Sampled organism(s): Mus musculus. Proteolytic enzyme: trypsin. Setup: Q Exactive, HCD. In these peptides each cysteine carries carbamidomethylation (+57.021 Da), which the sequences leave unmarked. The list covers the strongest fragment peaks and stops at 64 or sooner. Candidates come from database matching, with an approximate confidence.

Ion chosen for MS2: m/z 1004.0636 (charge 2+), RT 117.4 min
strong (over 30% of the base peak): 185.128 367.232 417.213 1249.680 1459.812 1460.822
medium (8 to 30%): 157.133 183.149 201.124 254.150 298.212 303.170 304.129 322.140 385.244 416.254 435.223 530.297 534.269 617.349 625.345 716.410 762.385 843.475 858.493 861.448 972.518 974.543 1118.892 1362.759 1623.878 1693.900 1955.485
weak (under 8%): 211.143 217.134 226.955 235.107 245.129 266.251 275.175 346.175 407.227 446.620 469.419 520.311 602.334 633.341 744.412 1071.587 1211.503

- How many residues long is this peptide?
  Peptide length = 18 residues.

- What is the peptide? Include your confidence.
  ALLSYPLPFFAAVEVLEK (secure)

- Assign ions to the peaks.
  157.13: a2+
183.15: internal-PL-CO
185.13: b2+
201.12: internal-LS
211.14: internal-PL
217.13: internal-PF-CO
245.13: internal-PF
298.21: b3+
367.23: b4-H2O+
385.24: b4+
530.30: b5-H2O+
534.27: internal-PFFAA
602.33: internal-PLPFF
617.35: y5+
625.35: y11++
633.34: internal-PFFAAV
858.49: y8+
1249.68: y11+
1362.76: y12+
1459.81: y13+
1460.82: y13+ isotope

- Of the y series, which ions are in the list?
  y5, y8, y11, y12 and y13.

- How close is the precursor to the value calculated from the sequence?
  From the calculated m/z, 1004.0637, an error of -0.1 ppm follows.

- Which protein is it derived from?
  Vesicular inhibitory amino acid transporter (Slc32a1, O35633), residues 390 to 407.